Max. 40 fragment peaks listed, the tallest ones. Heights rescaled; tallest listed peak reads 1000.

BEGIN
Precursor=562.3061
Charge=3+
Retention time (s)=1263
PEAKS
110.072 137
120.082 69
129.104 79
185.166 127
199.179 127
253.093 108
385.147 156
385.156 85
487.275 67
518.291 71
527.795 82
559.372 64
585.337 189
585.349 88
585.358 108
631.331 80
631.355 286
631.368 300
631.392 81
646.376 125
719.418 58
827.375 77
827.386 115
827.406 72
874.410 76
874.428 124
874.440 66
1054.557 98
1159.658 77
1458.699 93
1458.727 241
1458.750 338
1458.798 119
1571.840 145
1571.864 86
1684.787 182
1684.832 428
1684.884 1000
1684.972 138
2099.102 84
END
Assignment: LVFRDVKDTILHDN
Match probability: 0.90
Elemental formula: C75H121N21O23 | Precursor mass error: +1.2 ppm | Matched intensity: 42% | Backbone bonds with an ion: 6 of 13
Matched peaks:
385.147	y3 +HDN
827.386	y7
1054.557	y9 +VK
527.795	y9^2+
1571.840	y13
631.355	b5
487.275	b8^2+ +VKD
719.418	b12^2+
585.337	b10-H2O^2+
185.166	a2
1684.884	precursor
110.072	Imm-H
120.082	Imm-F

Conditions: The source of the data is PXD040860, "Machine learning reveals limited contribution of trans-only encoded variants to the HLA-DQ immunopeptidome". Derived from Homo sapiens. Experimental condition: run type: fraction series; strain: IHW09063; material: HLA-homozygous B lymphoblastoid cells; medium: RPMI with 15% fetal bovine serum and sodium pyruvate; extract: HLA-DQ-bound peptides (SPVL3 antibody affinity eluate); fraction: RP-HPLC fraction 21. Sample preparation did not include digestion with a protease. Data acquired on TripleTOF 5600.